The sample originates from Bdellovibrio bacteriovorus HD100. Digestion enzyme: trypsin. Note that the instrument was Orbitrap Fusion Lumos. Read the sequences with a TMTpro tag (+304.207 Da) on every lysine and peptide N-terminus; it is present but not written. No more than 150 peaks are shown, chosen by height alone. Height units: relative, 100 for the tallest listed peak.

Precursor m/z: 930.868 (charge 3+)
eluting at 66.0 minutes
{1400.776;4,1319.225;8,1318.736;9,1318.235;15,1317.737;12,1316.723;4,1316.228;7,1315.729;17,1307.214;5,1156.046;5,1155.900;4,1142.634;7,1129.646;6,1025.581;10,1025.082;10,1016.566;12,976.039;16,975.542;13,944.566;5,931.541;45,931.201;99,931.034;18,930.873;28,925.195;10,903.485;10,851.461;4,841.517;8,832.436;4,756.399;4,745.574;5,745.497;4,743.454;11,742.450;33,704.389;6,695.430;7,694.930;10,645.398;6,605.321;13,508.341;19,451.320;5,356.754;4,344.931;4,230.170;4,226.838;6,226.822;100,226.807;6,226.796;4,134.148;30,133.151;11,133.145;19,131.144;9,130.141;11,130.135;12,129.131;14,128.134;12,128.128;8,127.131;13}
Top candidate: NADVQAIISADKDVPHGK (confidence 0.99)
Chemical formula: C104[13C]21H207N27[15N]6O37 | Matched intensity: 49% | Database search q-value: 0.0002 | Measured neutral mass: 2789.582 Da
Peak annotations: 742.450 -> y4 | 134.148 -> reporter | 930.873 -> prec^3 | 133.145 -> reporter | 508.341 -> y2 | 976.039 -> b13^2 13C | 129.131 -> reporter | 975.542 -> b13^2 | 127.131 -> reporter | 605.321 -> b3 | 130.135 -> reporter | 128.134 -> reporter | 1016.566 -> b7 | 133.151 -> reporter | 743.454 -> y4 13C | 130.141 -> reporter | 925.195 -> prec-17^3 | 1025.082 -> b14^2 | 903.485 -> b6 | 694.930 -> y7^2 | 1025.581 -> b14^2 13C | 131.144 -> reporter | 128.128 -> reporter | 841.517 -> y5 | 1142.634 -> y16-17^2 | 695.430 -> y7^2 13C | 1129.646 -> b8 | 704.389 -> b4 | 645.398 -> y3 | 451.320 -> y1 | 944.566 -> y12^2 | 832.436 -> b5